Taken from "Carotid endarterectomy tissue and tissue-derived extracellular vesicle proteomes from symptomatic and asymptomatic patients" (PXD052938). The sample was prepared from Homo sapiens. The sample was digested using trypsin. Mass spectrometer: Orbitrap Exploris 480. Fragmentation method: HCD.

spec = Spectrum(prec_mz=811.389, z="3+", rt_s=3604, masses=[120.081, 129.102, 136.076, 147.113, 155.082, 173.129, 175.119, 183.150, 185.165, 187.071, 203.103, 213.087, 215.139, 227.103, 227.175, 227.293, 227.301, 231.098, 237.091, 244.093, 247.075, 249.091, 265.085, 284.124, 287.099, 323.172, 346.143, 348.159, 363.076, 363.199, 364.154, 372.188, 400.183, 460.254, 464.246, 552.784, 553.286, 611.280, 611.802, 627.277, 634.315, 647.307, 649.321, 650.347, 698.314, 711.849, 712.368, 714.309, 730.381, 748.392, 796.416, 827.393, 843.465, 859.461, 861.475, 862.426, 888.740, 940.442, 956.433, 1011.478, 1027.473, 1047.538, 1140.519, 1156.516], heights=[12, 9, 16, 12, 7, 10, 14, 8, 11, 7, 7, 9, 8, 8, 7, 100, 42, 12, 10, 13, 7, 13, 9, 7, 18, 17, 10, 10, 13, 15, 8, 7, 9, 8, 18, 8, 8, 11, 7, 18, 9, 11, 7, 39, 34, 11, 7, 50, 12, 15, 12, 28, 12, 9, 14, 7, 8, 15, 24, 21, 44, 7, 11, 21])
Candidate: M(ox)TVSTLVLGEGATEAEISM(diox)TSTR
How sure: probable
Could also be: none found
Mods: oxidation on M1 and dioxidation on M19; Chemical formula: C98H170N26O41S2; Intensity explained: 36%; Backbone bonds with an ion: 15 of 22; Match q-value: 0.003; Source protein: Protein AMBP (AMBP, P02760); Species: Homo sapiens; Observed mass: 2431.145 Da
Ion assignments:
714.309,y_6
1027.473,y_9
827.393,y_7
956.433,y_8
1156.516,y_10
464.246,y_4
627.277,y_5
363.199,y_3
748.392,b_7
861.475,b_8
175.119,y_1
249.091,b_2
244.093,GEG internal
843.465,b_8-H2O
730.381,b_7-H2O
348.159,b_3
346.143,ISM(diox)-H2O internal
364.154,ISM(diox) internal
649.321,b_6
1047.538,b_10